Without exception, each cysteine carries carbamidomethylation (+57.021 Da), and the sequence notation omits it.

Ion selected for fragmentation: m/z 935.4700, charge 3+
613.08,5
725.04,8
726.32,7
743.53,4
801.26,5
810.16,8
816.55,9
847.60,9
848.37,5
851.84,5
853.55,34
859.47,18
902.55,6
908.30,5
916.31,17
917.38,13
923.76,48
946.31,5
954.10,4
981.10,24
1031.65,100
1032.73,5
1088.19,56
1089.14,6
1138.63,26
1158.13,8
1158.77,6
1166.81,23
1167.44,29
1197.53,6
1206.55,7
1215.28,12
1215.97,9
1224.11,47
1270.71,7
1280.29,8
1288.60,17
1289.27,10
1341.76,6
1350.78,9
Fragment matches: 851.84: y14(2+), 916.31: y15(2+) +E, 981.10: y16(2+) +E, 1031.65: y17(2+) +T, 1088.19: y18(2+) +L, 1138.63: y19(2+) +T, 1167.44: y20(2+) +G, 1224.11: y21(2+) +N, 1288.60: y22(2+) +E, 859.47: y22(3+), 743.53: b7, 1158.13: y20-H2O(2+), 1215.28: y21-H2O(2+), 726.32: b7-NH3, 816.55: y21(3+) or a8
Leading candidate: DLENGTLTEETAQEIVDHFVM(+15.99)KLR (probable, 90%)
Modified residues: oxidation on M21
Elemental formula: C120H194N32O43S
Precursor error: +6.5 ppm
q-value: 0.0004
Protein's organism: Trichococcus patagoniensis
Observed mass: 2803.388 Da
Order taken from the database: D1-L2, T11-R24

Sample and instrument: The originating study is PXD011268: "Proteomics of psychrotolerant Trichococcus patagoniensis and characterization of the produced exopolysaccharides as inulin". The sample material stems from Trichococcus patagoniensis. Sample conditions: strain: DSM 18806T; material: cells; treatment: growth at 0 °C; extract: French press lysate, in-gel tryptic digest; fraction: gel slice b. The peptides result from digestion with trypsin. Instrument: LTQ Orbitrap; fragmentation: CID. The fragment scans are low resolution (about ±0.5 m/z).